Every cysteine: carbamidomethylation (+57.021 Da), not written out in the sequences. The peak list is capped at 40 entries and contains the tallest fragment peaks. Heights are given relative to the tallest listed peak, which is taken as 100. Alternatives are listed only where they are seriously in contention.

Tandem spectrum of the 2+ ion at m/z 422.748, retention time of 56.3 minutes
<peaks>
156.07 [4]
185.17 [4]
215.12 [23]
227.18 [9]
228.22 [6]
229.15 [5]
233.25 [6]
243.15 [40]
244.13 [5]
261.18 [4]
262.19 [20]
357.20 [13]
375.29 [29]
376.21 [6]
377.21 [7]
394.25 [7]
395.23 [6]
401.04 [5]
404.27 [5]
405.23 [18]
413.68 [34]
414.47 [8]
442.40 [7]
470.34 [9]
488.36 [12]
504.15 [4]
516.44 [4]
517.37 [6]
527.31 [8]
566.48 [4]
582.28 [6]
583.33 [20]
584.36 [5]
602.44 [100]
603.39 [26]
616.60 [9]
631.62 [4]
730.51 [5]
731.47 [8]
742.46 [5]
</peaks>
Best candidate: LENLLSR
Match probability: 99%
Not ruled out: none close
Modifications: none; Molecular formula: C36H65N11O12; Matched intensity: 67%; From protein: MotA/TolQ/ExbB proton channel family protein (MXAN_3003, Q1D811); Location: 238-244; Organism: Myxococcus xanthus; Observed mass: 843.481 Da
Explained peaks: 215.12 a2 | 243.15 b2 | 262.19 y2 | 357.20 b3 | 375.29 y3 | 376.21 y3 isotope | 413.68 parent-H2O 2+ | 470.34 b4 | 488.36 y4 | 583.33 b5 | 602.44 y5 | 603.39 y5 isotope | 731.47 y6

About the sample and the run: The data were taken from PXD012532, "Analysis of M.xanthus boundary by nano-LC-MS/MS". Derived from Myxococcus xanthus DK 1622. Recorded for this sample: strain: DK1622; material: colony cells from interaction zone; medium: CTT agar (1.5%); pairing: wild type with wild type (non-boundary); genotype: wild type. Digest: trypsin. Instrument: LTQ Orbitrap Velos (fragmentation by CID). The fragment scans are low resolution (about ±0.5 m/z).